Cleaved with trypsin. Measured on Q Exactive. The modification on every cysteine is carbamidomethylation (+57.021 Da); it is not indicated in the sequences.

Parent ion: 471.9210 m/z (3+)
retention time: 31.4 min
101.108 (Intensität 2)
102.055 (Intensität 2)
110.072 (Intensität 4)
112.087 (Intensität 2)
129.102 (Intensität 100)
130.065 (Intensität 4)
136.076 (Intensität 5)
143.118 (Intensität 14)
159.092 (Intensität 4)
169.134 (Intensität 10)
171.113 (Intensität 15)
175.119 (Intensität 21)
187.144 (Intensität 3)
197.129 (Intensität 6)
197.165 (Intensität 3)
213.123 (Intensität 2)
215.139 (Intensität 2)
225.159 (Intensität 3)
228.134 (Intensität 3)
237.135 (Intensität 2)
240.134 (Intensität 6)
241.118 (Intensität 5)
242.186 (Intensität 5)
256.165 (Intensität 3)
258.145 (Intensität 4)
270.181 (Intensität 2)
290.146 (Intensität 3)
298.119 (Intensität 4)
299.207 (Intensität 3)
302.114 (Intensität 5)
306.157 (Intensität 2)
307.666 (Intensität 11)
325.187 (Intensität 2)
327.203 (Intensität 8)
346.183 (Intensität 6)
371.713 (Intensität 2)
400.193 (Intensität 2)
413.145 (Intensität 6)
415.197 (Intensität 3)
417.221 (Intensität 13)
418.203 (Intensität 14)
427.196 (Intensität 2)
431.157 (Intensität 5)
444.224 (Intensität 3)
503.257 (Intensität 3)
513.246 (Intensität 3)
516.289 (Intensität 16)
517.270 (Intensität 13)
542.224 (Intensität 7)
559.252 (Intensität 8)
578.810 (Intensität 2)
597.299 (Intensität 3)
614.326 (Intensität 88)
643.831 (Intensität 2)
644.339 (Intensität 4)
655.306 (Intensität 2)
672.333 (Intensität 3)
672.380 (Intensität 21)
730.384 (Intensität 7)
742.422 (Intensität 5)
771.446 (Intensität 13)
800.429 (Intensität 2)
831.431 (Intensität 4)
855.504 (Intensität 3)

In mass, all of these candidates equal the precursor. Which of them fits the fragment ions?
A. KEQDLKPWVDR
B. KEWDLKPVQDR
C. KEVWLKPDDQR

Choice B, KEWDLKPVQDR.

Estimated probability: 99%
Labelled peaks: a1 101.108; imm. E 102.055; imm. R-NH3 112.087; imm. W 159.092; int(PV-CO) 169.134; y1 175.119; int(PV) 197.129; int(VQ) 228.134; b2-H2O 240.134; b2-NH3 241.118; int(LK) 242.186; b2 258.145; y2 290.146; int(WD) 302.114; y5(2+) 307.666; int(PVQ) 325.187; y6(2+) 371.713; y3-H2O 400.193; int(EWD-H2O) 413.145; int(WDL) 415.197; y3 418.203; b3-NH3 427.196; int(EWD) 431.157; b3 444.224; y4 517.270; b4-NH3 542.224; b4 559.252; y9(2+) 578.810; y5-NH3 597.299; y5 614.326; a5 644.339; b5-NH3 655.306; b5 672.333; y6 742.422; b6 800.429; y7 855.504